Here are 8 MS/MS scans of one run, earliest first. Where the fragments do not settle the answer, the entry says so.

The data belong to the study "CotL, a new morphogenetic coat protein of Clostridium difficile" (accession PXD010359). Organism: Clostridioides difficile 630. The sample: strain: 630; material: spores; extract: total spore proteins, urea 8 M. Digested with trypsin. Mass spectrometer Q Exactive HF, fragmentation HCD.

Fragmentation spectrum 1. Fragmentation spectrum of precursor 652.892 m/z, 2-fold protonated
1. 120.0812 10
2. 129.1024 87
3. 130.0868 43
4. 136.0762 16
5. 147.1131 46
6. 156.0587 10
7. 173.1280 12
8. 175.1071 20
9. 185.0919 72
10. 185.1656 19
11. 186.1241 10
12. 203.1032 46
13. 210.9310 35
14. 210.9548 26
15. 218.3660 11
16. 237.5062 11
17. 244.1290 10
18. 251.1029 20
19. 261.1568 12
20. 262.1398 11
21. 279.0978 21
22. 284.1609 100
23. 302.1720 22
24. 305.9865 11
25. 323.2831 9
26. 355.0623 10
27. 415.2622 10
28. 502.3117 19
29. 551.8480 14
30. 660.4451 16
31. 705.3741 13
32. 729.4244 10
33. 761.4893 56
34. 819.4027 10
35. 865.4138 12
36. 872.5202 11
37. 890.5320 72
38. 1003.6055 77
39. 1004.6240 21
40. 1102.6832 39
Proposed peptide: TTVLETVK[Carbamidomethyl]TKK 70%
Marked peaks:
  147.1131 y1
  660.4451 y5
  761.4893 y6
  890.5320 y7
  502.3117 y8^2
  1102.6832 y9
  551.8480 y9^2
  203.1032 b2
  302.1720 b3
  129.1024 y1-H2O
  130.0868 y1-NH3
  872.5202 y7-H2O
  185.0919 b2-H2O
  284.1609 b3-H2O
  175.1071 a2

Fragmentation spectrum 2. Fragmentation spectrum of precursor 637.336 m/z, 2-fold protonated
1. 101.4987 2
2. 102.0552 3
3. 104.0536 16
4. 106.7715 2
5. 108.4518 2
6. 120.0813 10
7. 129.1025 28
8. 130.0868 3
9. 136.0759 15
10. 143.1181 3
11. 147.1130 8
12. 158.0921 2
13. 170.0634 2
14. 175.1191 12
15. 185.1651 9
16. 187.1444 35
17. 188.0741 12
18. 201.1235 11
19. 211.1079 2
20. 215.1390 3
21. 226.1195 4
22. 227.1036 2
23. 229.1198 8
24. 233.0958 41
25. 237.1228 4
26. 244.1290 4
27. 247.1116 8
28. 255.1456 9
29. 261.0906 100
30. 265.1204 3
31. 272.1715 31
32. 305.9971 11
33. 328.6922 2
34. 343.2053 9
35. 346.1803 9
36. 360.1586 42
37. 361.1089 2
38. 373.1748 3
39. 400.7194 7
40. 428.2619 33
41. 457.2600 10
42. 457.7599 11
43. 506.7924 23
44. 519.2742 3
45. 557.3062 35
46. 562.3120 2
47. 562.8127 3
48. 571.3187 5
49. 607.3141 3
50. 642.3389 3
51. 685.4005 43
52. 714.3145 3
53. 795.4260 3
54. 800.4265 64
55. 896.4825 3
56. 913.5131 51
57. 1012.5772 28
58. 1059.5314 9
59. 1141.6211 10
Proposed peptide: MEVLDKEGVPR picked at isotope +1 99%
Modified residues: none
Theoretical neutral mass: 1271.6544 Da
Backbone bonds with an ion: 9 of 10
Order not fixed by the main ion series: G8-V9
Marked peaks:
  175.1191 y1
  272.1715 y2
  428.2619 y4
  557.3062 y5
  685.4005 y6
  343.2053 y6^2
  800.4265 y7
  400.7194 y7^2
  913.5131 y8
  457.2600 y8^2
  1012.5772 y9
  506.7924 y9^2
  1141.6211 y10
  571.3187 y10^2
  261.0906 b2
  360.1586 b3
  158.0921 y1-NH3
  255.1456 y2-NH3
  896.4825 y8-NH3
  562.3120 y10-H2O^2
  233.0958 a2
  201.1235 internal-EV-CO
  211.1079 internal-EV-H2O
  229.1198 internal-EV
  244.1290 internal-DK
  373.1748 internal-DKE
  102.0552 imm(E)
  104.0536 imm(M)
  457.7599 y8^2 iso1
  562.8127 y10-H2O^2 iso1

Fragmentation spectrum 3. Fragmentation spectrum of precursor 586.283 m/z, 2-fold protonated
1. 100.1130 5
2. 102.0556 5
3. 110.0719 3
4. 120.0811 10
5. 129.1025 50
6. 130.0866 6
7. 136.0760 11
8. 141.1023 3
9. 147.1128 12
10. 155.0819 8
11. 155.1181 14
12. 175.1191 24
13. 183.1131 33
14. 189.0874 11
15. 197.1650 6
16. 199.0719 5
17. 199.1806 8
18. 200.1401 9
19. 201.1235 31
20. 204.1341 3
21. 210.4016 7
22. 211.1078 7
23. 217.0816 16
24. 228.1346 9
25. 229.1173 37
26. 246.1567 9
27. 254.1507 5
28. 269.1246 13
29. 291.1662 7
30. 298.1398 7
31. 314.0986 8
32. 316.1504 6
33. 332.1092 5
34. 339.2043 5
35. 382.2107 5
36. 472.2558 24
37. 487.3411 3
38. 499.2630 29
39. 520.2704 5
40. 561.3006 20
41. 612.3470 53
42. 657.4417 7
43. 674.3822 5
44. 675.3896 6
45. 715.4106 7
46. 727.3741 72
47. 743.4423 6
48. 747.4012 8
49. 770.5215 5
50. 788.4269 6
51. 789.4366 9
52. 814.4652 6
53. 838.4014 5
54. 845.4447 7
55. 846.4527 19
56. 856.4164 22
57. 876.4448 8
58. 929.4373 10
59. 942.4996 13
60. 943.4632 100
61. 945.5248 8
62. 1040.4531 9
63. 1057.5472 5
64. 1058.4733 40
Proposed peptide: LDSEDLN[Ammonia-loss]GVAR 70%
Marked peaks:
  175.1191 y1
  246.1567 y2
  499.2630 y5
  612.3470 y6
  727.3741 y7
  856.4164 y8
  1058.4733 y10
  229.1173 b2
  316.1504 b3
  838.4014 y8-H2O
  211.1078 b2-H2O
  298.1398 b3-H2O
  201.1235 a2
  189.0874 internal-SE-CO
  199.0719 internal-SE-H2O
  217.0816 internal-SE
  228.1346 internal-GVA
  314.0986 internal-DSE-H2O
  332.1092 internal-DSE
  102.0556 imm(E)

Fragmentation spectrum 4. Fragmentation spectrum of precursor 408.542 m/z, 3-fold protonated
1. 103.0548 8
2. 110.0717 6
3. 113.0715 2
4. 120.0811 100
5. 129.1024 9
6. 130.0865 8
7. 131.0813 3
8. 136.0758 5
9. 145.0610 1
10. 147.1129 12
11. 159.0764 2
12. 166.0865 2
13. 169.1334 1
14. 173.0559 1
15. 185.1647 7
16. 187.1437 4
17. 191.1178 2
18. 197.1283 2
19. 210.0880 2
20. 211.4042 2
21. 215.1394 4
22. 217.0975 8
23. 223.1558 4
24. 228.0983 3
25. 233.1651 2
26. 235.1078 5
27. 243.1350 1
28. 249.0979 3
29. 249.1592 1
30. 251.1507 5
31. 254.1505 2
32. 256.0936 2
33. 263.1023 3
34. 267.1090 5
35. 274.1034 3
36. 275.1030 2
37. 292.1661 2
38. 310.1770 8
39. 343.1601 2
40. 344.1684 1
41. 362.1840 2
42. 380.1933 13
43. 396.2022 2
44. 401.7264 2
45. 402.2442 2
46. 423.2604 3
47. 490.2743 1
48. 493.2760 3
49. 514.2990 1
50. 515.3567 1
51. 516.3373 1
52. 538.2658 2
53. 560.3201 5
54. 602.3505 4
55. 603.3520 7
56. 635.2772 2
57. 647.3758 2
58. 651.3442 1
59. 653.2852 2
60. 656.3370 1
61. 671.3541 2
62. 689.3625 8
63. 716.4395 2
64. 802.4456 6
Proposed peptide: FDGTLEHIYK picked at isotope +1 99%
Modified residues: none
Theoretical neutral mass: 1221.6030 Da
Backbone bonds with an ion: 7 of 9
Order not fixed by the main ion series: F1-D2, G3-T4
Marked peaks:
  147.1129 y1
  310.1770 y2
  423.2604 y3
  560.3201 y4
  689.3625 y5
  802.4456 y6
  401.7264 y6^2
  263.1023 b2
  129.1024 y1-H2O
  130.0865 y1-NH3
  292.1661 y2-H2O
  671.3541 y5-H2O
  235.1078 a2
  131.0813 internal-GT-CO
  145.0610 internal-DG-CO
  159.0764 internal-GT
  173.0559 internal-DG
  187.1437 internal-TL-CO
  197.1283 internal-TL-H2O
  215.1394 internal-TL
  223.1558 internal-HI-CO
  243.1350 internal-LE
  249.0979 internal-EH-H2O
  251.1507 internal-HI
  256.0936 internal-DGT-H2O
  267.1090 internal-EH
  274.1034 internal-DGT
  362.1840 internal-LEH-H2O
  380.1933 internal-LEH
  493.2760 internal-LEHI
  110.0717 imm(H)
  120.0811 imm(F)
  136.0758 imm(Y)

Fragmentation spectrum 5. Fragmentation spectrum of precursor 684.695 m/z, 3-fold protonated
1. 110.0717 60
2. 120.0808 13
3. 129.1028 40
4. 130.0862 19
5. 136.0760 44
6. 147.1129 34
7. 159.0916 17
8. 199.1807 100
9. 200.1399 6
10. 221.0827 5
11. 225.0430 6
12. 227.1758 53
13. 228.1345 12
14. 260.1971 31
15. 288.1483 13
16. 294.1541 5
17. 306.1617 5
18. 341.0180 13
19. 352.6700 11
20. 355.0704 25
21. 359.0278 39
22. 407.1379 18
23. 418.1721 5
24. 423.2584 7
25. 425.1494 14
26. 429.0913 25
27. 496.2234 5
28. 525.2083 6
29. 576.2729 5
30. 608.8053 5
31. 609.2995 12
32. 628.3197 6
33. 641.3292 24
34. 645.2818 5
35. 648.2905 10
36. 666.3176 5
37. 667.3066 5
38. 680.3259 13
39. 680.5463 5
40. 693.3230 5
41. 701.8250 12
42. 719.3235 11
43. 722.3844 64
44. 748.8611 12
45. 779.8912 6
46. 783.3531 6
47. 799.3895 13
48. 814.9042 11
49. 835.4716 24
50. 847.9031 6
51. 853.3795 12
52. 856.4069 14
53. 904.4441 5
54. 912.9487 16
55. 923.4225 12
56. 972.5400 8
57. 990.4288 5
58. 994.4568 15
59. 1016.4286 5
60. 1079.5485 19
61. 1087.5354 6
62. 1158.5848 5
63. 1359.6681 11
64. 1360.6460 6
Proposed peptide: LIINTHSNADHIGGNAYLK picked at isotope +1 99%
Modified residues: none
Theoretical neutral mass: 2050.0596 Da
Backbone bonds with an ion: 13 of 18
Order not fixed by the main ion series: S7-N8, G13-A16
Marked peaks:
  147.1129 y1
  260.1971 y2
  423.2584 y3
  722.3844 y7
  835.4716 y8
  972.5400 y9
  1087.5354 y10
  1158.5848 y11
  1359.6681 y13
  680.3259 y13^2
  748.8611 y14^2
  799.3895 y15^2
  856.4069 y16^2
  912.9487 y17^2
  227.1758 b2
  1079.5485 b10
  608.8053 b11^2
  814.9042 b16^2
  129.1028 y1-H2O
  130.0862 y1-NH3
  847.9031 y16-NH3^2
  904.4441 y17-NH3^2
  199.1807 a2
  200.1399 internal-IN-CO
  228.1345 internal-IN
  110.0717 imm(H)
  136.0760 imm(Y)

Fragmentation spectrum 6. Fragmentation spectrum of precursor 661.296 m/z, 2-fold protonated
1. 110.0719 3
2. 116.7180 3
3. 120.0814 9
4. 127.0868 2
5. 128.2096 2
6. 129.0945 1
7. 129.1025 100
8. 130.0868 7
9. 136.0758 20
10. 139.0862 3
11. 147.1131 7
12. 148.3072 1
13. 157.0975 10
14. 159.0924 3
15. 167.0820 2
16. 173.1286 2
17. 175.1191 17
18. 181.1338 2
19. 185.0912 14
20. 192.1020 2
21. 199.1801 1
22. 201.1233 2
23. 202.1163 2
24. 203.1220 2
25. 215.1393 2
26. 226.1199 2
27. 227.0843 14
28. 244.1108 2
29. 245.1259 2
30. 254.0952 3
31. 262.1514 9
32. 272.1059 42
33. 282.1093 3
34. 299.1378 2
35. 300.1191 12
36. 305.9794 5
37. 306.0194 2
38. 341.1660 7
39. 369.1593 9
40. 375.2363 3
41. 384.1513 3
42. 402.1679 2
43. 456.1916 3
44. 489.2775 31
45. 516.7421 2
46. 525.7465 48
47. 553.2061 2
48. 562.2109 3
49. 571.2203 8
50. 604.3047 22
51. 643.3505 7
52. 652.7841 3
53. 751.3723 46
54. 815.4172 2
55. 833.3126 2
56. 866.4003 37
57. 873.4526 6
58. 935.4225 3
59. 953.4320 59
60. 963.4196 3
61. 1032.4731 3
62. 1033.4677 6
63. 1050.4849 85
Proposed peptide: C[Pyro-carbamidomethyl]KPSDFDNLSR 75%
Marked peaks:
  175.1191 y1
  262.1514 y2
  375.2363 y3
  489.2775 y4
  604.3047 y5
  751.3723 y6
  866.4003 y7
  953.4320 y8
  1050.4849 y9
  525.7465 y9^2
  272.1059 b2
  369.1593 b3
  456.1916 b4
  571.2203 b5
  833.3126 b7
  245.1259 y2-NH3
  935.4225 y8-H2O
  1032.4731 y9-H2O
  1033.4677 y9-NH3
  516.7421 y9-H2O^2
  254.0952 b2-H2O
  553.2061 b5-H2O
  244.1108 a2
  341.1660 a3
  652.7841 precursor-NH3^2
  157.0975 internal-PS-CO
  167.0820 internal-PS-H2O
  173.1286 internal-LS-CO
  185.0912 internal-PS
  201.1233 internal-LS
  282.1093 internal-PSD-H2O
  300.1191 internal-PSD
  562.2109 internal-PSDFD
  120.0814 imm(F)

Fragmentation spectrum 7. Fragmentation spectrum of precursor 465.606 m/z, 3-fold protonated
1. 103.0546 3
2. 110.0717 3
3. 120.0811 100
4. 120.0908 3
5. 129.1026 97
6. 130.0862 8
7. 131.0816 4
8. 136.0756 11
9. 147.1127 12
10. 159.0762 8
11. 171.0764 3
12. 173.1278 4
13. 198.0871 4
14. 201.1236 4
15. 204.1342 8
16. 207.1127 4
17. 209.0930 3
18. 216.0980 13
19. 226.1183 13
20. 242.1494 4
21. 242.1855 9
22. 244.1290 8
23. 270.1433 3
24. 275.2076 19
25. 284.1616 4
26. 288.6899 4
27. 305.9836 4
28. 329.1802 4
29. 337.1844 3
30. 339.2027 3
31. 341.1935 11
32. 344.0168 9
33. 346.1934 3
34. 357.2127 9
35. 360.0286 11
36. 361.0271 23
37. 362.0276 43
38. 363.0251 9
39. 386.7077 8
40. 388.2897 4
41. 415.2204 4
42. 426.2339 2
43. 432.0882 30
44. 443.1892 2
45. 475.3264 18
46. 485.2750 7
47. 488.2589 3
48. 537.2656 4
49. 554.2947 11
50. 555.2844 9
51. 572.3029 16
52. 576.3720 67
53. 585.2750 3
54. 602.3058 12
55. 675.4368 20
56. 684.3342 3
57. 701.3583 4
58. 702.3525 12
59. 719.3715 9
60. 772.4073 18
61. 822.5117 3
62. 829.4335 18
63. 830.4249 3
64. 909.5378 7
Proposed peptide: DKIQSFVTSLKK picked at isotope +1 99%
Modified residues: none
Theoretical neutral mass: 1392.7977 Da
Backbone bonds with an ion: 10 of 11
Order not fixed by the main ion series: D1-K2
Marked peaks:
  147.1127 y1
  275.2076 y2
  388.2897 y3
  475.3264 y4
  576.3720 y5
  288.6899 y5^2
  675.4368 y6
  822.5117 y7
  909.5378 y8
  244.1290 b2
  357.2127 b3
  485.2750 b4
  572.3029 b5
  719.3715 b6
  129.1026 y1-H2O
  130.0862 y1-NH3
  226.1183 b2-H2O
  339.2027 b3-H2O
  554.2947 b5-H2O
  555.2844 b5-NH3
  701.3583 b6-H2O
  702.3525 b6-NH3
  173.1278 internal-VT-CO
  198.0871 internal-QS-H2O
  201.1236 internal-VT
  216.0980 internal-QS
  242.1494 internal-IQ
  242.1855 internal-KI
  329.1802 internal-IQS
  120.0811 imm(F)

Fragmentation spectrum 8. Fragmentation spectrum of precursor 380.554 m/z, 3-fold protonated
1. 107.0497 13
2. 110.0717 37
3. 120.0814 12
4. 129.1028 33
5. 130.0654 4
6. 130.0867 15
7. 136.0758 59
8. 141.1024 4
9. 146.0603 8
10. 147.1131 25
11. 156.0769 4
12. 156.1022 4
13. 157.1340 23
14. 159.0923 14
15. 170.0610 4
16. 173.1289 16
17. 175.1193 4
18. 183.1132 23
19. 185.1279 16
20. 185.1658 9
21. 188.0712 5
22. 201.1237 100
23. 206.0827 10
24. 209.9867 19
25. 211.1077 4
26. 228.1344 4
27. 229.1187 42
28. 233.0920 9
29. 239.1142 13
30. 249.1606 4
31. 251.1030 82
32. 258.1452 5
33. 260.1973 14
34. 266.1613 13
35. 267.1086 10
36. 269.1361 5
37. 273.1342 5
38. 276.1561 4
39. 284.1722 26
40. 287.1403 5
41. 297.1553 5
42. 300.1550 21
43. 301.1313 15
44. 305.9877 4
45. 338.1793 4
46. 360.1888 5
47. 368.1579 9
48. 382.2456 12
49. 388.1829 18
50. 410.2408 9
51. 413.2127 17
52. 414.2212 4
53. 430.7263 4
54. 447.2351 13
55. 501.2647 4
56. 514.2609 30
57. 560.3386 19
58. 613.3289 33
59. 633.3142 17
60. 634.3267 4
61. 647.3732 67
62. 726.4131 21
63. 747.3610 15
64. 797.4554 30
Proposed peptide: IDLAIVTHEK picked at isotope +1 99%
Modified residues: none
Theoretical neutral mass: 1137.6394 Da
Backbone bonds with an ion: 8 of 9
Order not fixed by the main ion series: I1-D2
Marked peaks:
  147.1131 y1
  276.1561 y2
  413.2127 y3
  514.2609 y4
  613.3289 y5
  726.4131 y6
  797.4554 y7
  229.1187 b2
  129.1028 y1-H2O
  130.0867 y1-NH3
  258.1452 y2-H2O
  211.1077 b2-H2O
  201.1237 a2
  300.1550 internal-DLA
  338.1793 internal-VTH
  368.1579 internal-THE
  110.0717 imm(H)